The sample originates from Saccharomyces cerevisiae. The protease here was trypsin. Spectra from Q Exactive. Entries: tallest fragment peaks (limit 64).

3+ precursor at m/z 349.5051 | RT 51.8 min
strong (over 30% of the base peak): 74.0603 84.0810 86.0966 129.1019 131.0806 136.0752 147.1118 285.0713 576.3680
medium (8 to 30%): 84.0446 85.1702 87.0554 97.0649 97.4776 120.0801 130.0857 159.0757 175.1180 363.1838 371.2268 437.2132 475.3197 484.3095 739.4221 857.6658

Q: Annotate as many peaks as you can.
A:
y1++ 74.0603
K-NH3 immonium 84.0810
L/I immonium 86.0966
y1-H2O+ 129.1019
y1-NH3+ 130.0857
a2+ 131.0806
Y immonium 136.0752
y1+ 147.1118
b2+ 159.0757
y4+ 475.3197
y5+ 576.3680
y6+ 739.4221

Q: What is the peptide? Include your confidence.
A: SAC[Methylthio]YTSLKK
Confidence in the match: 0.99

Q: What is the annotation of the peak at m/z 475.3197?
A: At m/z 475.3197 the ion is y4+, which denotes the last 4 residues (SLKK), charge 1+.

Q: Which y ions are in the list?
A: y1, y4, y5 and y6.